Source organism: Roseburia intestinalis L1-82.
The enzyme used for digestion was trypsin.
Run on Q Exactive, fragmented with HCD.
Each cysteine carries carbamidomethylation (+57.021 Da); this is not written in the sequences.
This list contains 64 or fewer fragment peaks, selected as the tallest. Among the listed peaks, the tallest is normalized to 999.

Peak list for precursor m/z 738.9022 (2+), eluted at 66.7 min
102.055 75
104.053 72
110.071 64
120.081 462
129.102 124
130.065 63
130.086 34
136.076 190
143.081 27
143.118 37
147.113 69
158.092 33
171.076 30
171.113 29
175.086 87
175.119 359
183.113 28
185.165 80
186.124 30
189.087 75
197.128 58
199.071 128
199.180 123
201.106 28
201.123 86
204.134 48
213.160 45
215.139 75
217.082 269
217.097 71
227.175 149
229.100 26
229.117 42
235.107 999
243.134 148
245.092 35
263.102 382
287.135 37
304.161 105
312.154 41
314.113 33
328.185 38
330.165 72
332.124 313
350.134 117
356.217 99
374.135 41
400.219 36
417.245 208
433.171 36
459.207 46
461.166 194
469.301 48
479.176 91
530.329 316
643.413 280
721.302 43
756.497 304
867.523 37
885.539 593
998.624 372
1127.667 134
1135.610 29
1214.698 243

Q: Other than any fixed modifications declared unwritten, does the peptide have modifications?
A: No, none to report.

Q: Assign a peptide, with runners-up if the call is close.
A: DFSEIELLIIER (secure)

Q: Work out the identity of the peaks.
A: 235.107 [a2], 885.539 [y7], 120.081 [imm. F], 263.102 [b2], 998.624 [y8], 175.119 [y1], 530.329 [y4], 332.124 [b3-H2O], 756.497 [y6], 643.413 [y5], 217.082 [int. SE], 1214.698 [y10], 417.245 [y3], 461.166 [b4-H2O], 227.175 [int. LL], 243.134 [int. EI], 1127.667 [y9], 199.071 [int. SE-H2O], 199.180 [int. LL-CO], 350.134 [b3], 304.161 [y2], 356.217 [int. IEL], 479.176 [b4], 189.087 [int. SE-CO], 102.055 [imm. E], 215.139 [int. EI-CO], 330.165 [int. SEI], 469.301 [int. IELL], 459.207 [int. SEIE], 721.302 [b6], 312.154 [int. SEI-H2O], 287.135 [y2-NH3], 867.523 [y7-H2O], 400.219 [y3-NH3], 245.092 [b2-H2O], 158.092 [y1-NH3]

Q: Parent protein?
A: Flagellar motor switch protein FliM (fliM, C7GBU8), residues 143 to 154.

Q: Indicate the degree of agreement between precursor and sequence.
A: Calc. m/z 738.9009, error +1.8 ppm.

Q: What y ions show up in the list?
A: y1, y2, y3, y4, y5, y6, y7, y8, y9 and y10.